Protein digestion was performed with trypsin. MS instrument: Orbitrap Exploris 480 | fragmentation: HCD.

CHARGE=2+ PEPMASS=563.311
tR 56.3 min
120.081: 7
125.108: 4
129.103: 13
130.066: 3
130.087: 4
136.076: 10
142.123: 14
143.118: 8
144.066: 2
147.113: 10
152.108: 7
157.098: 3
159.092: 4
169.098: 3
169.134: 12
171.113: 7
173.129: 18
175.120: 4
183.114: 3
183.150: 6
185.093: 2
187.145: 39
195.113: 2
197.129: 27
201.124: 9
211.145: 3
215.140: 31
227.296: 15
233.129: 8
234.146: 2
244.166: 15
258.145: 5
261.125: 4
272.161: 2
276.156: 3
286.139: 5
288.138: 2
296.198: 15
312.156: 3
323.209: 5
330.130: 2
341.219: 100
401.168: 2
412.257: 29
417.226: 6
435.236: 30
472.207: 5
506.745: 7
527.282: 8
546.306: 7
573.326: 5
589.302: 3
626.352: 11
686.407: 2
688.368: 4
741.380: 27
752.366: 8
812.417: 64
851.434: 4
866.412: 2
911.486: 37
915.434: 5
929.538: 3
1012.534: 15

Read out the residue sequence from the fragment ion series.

The uncharged mass of the precursor at m/z 563.311 (2+) is 1124.607 Da.

y-ion ladder, read starting at the C-terminus, from H2O plus a proton (19.018):
y1 147.113: +128.095 = K
y2 244.166: +97.053 = P
y3 341.219: +97.053 = P
y4 412.257: +71.038 = A
y5 527.282: +115.025 = D
y6 626.352: +99.070 = V
y7 741.380: +115.028 = D
y8 812.417: +71.037 = A
y9 911.486: +99.069 = V
y10 1012.534: +101.048 = T
Last y ion to MH+: 113.08 = L/I

The peptide assignment is LTVADVDAPPK, for which the calculated mass is 1124.608 Da. Caveat: nothing in these steps tells L from I.

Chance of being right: 99%
Ion assignments:
y1 147.113
y2 244.166
y3 341.219
y4 412.257
y5 527.282
y6 626.352
y7 741.380
y8 812.417
y9 911.486
y10 1012.534
b2 215.140
y1-H2O 129.103
y1-NH3 130.087
y3-H2O 323.209
b2-H2O 197.129
b3-H2O 296.198
a2 187.145
int VA-CO 143.118
int AP 169.098
int VA 171.113
int TV-CO 173.129
int TV-H2O 183.114
int PP 195.113
int TV 201.124
int TVA 272.161
int VAD 286.139
int DVD 330.130
int ADVD 401.168